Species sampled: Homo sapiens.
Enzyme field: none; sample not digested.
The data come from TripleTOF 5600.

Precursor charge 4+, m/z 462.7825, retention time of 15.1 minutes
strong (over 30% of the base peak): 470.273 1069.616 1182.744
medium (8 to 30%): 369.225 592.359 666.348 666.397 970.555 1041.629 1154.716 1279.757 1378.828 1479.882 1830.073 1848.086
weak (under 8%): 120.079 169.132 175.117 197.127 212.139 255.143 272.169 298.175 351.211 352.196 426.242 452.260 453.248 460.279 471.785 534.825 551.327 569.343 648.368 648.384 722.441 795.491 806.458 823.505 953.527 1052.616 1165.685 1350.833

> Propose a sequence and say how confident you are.
1. APRQLRTFVLPVTPPR	0.99

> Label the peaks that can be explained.
175.12 = y_1 | 272.17 = y_2 | 369.23 = y_3 | 470.27 = y_4 | 569.34 = y_5 | 666.40 = y_6 | 453.25 = b_4 | 722.44 = b_6 | 823.51 = b_7 | 970.56 = b_8 | 1069.62 = b_9 | 1182.74 = b_10 | 1279.76 = b_11 | 1378.83 = b_12 | 460.28 = b_12³⁺ | 1479.88 = b_13 | 255.14 = y_2-NH3 | 351.21 = y_3-H2O | 352.20 = y_3-NH3 | 452.26 = y_4-H2O | 551.33 = y_5-H2O | 648.38 = y_6-H2O | 806.46 = b_7-NH3 | 953.53 = b_8-NH3 | 1052.62 = b_9-NH3 | 1165.69 = b_10-NH3 | 795.49 = a_7 | 1041.63 = a_9 | 1154.72 = a_10 | 1350.83 = a_12 | 1848.09 = parent | 169.13 = internal PV-CO | 197.13 = internal PV | 298.18 = internal PVT | 120.08 = F immonium

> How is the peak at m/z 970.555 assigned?
The peak at m/z 970.555 belongs to b_8, i.e. the first 8 residues (APRQLRTF), charge 1+.

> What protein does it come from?
Intercellular adhesion molecule 3 (ICAM3, P32942), residues 209 to 224.